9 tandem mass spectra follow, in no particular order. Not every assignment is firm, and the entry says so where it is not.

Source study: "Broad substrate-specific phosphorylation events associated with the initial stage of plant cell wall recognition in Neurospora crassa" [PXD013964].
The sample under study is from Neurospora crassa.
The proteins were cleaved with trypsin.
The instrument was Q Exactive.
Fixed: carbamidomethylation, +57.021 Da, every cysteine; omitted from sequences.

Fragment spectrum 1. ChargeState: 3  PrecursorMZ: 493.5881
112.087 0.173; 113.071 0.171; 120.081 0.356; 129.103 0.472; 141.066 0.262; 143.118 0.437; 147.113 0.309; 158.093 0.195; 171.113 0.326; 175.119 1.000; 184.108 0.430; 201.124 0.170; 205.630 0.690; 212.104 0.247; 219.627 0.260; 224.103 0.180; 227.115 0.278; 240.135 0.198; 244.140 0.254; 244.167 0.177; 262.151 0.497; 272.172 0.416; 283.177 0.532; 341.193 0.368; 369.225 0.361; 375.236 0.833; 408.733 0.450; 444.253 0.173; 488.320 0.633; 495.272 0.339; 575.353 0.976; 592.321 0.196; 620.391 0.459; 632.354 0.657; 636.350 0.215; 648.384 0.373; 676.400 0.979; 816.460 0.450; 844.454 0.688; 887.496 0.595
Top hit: RSPPSTIYM[Oxidation]PASR
Confidence: 30%
Peak assignments:
112.087 0.173 <imm(R-NH3)>; 113.071 0.171 <?>; 120.081 0.356 <?>; 129.103 0.472 <?>; 141.066 0.262 <?>; 143.118 0.437 <?>; 147.113 0.309 <?>; 158.093 0.195 <y1-NH3>; 171.113 0.326 <?>; 175.119 1.000 <y1>; 184.108 0.430 <?>; 201.124 0.170 <?>; 205.630 0.690 <?>; 212.104 0.247 <?>; 219.627 0.260 <b4++>; 224.103 0.180 <?>; 227.115 0.278 <b2-NH3>; 240.135 0.198 <?>; 244.140 0.254 <b2>; 244.167 0.177 <?>; 262.151 0.497 <y2>; 272.172 0.416 <?>; 283.177 0.532 <?>; 341.193 0.368 <b3>; 369.225 0.361 <?>; 375.236 0.833 <?>; 408.733 0.450 <?>; 444.253 0.173 <?>; 488.320 0.633 <?>; 495.272 0.339 <?>; 575.353 0.976 <?>; 592.321 0.196 <?>; 620.391 0.459 <?>; 632.354 0.657 <?>; 636.350 0.215 <?>; 648.384 0.373 <?>; 676.400 0.979 <?>; 816.460 0.450 <?>; 844.454 0.688 <?>; 887.496 0.595 <?>

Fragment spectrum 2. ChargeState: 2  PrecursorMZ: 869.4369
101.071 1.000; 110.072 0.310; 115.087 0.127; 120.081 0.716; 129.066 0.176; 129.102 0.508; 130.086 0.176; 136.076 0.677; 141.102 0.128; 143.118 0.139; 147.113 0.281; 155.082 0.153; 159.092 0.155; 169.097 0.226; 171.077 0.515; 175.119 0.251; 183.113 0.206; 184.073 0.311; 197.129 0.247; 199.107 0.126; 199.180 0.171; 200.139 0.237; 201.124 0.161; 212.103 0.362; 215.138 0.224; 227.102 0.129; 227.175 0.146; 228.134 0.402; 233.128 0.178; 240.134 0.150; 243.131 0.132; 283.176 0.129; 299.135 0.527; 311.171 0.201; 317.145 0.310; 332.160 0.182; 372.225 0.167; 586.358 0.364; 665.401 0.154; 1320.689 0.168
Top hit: unidentified

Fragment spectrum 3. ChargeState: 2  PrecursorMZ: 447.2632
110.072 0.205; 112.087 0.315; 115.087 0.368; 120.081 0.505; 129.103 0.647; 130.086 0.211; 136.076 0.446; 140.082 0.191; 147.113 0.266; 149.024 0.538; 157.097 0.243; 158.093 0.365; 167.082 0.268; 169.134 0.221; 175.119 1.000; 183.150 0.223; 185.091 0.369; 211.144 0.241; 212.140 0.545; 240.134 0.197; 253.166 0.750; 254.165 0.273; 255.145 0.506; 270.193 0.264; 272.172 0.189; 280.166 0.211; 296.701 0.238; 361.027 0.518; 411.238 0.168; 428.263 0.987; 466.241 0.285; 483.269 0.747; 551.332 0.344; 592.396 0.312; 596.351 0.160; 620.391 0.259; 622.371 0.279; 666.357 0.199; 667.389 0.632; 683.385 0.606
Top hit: no peptide assigned

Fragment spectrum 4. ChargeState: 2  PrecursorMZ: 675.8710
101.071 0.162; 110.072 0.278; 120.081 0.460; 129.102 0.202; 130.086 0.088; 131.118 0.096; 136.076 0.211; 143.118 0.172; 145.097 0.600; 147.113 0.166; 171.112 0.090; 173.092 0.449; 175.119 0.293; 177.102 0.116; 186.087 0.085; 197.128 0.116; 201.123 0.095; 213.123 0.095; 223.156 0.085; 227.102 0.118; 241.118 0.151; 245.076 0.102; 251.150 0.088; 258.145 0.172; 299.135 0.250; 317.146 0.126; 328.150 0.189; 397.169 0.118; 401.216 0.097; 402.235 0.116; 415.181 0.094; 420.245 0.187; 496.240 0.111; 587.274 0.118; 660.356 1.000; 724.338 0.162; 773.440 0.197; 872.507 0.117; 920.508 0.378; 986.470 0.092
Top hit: none found

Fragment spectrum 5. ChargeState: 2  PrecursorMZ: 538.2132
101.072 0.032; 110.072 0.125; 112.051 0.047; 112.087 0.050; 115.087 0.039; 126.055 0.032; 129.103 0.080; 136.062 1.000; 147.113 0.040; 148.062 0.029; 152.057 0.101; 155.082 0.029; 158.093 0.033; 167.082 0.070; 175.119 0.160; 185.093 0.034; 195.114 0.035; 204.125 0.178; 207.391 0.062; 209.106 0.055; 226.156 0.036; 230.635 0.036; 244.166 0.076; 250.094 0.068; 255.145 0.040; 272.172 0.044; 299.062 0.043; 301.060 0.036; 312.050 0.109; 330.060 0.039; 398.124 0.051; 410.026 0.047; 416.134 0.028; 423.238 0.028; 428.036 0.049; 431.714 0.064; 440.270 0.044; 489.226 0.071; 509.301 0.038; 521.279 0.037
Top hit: no reliable match

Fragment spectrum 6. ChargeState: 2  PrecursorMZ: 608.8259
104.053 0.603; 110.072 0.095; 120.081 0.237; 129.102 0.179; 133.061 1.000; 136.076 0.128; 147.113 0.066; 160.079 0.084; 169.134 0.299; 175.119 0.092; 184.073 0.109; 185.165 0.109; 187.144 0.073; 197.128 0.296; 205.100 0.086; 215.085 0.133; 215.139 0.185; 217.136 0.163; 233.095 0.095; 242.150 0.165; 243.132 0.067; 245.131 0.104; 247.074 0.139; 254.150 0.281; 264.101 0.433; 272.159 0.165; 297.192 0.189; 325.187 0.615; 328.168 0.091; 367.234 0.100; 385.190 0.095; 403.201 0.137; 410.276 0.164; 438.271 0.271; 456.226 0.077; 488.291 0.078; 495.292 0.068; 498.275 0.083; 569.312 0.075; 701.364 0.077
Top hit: KEMLQANGIGR
Confidence: 15%
Also possible: TIMTRTDGPPK (15%)
The evidence is split between these peptides.
Peak assignments (best match):
104.053 0.603 <imm(M)>; 110.072 0.095 <?>; 120.081 0.237 <?>; 129.102 0.179 <?>; 133.061 1.000 <?>; 136.076 0.128 <?>; 147.113 0.066 <?>; 160.079 0.084 <?>; 169.134 0.299 <?>; 175.119 0.092 <y1>; 184.073 0.109 <?>; 185.165 0.109 <?>; 187.144 0.073 <?>; 197.128 0.296 <?>; 205.100 0.086 <?>; 215.085 0.133 <?>; 215.139 0.185 <?>; 217.136 0.163 <?>; 233.095 0.095 <?>; 242.150 0.165 <?>; 243.132 0.067 <?>; 245.131 0.104 <?>; 247.074 0.139 <?>; 254.150 0.281 <?>; 264.101 0.433 <?>; 272.159 0.165 <?>; 297.192 0.189 <?>; 325.187 0.615 <?>; 328.168 0.091 <?>; 367.234 0.100 <?>; 385.190 0.095 <?>; 403.201 0.137 <?>; 410.276 0.164 <?>; 438.271 0.271 <?>; 456.226 0.077 <?>; 488.291 0.078 <?>; 495.292 0.068 <?>; 498.275 0.083 <?>; 569.312 0.075 <?>; 701.364 0.077 <b6>

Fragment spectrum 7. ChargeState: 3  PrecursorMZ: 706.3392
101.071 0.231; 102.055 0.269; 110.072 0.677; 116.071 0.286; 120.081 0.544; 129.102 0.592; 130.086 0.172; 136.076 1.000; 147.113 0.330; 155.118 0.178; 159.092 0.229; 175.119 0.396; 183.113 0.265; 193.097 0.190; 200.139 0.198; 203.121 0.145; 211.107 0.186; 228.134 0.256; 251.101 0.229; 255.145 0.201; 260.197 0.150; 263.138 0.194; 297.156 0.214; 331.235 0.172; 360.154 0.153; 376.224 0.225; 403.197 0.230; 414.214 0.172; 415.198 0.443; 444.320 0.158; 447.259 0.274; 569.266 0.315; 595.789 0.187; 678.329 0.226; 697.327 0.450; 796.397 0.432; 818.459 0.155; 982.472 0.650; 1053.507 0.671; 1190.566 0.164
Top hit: unassigned

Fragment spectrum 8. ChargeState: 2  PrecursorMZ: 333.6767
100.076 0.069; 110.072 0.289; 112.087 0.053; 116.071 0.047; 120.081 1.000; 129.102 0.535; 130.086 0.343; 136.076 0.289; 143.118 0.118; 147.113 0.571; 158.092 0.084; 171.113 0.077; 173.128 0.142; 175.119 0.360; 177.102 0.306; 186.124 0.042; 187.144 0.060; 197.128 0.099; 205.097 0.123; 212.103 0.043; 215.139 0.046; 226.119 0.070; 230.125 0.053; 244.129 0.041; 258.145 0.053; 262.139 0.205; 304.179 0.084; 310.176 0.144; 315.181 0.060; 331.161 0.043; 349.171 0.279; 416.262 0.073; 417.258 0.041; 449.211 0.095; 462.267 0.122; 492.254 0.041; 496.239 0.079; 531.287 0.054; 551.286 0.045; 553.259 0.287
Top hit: no peptide assigned

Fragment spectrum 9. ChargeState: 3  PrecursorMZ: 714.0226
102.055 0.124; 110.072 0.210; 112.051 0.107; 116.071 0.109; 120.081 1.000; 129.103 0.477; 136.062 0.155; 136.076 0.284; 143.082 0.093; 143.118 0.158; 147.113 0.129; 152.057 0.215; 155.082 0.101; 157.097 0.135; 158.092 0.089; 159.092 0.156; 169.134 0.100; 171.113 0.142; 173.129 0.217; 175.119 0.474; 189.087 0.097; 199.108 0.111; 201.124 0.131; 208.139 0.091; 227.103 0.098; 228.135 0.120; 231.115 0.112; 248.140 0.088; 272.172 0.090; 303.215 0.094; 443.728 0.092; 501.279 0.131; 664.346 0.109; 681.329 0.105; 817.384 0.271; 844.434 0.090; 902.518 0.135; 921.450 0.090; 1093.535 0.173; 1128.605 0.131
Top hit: VGLGNDKFT[Phospho]PESTANLLQR
Confidence: 50%
Peak assignments:
102.055 0.124 <imm(E)>; 110.072 0.210 <?>; 112.051 0.107 <?>; 116.071 0.109 <?>; 120.081 1.000 <imm(F)>; 129.103 0.477 <a2>; 136.062 0.155 <?>; 136.076 0.284 <?>; 143.082 0.093 <?>; 143.118 0.158 <?>; 147.113 0.129 <?>; 152.057 0.215 <?>; 155.082 0.101 <?>; 157.097 0.135 <b2>; 158.092 0.089 <y1-NH3>; 159.092 0.156 <?>; 169.134 0.100 <?>; 171.113 0.142 <?>; 173.129 0.217 <?>; 175.119 0.474 <y1>; 189.087 0.097 <?>; 199.108 0.111 <?>; 201.124 0.131 <?>; 208.139 0.091 <?>; 227.103 0.098 <?>; 228.135 0.120 <GLG internal>; 231.115 0.112 <?>; 248.140 0.088 <?>; 272.172 0.090 <?>; 303.215 0.094 <?>; 443.728 0.092 <?>; 501.279 0.131 <?>; 664.346 0.109 <?>; 681.329 0.105 <?>; 817.384 0.271 <?>; 844.434 0.090 <?>; 902.518 0.135 <y8>; 921.450 0.090 <?>; 1093.535 0.173 <?>; 1128.605 0.131 <y10>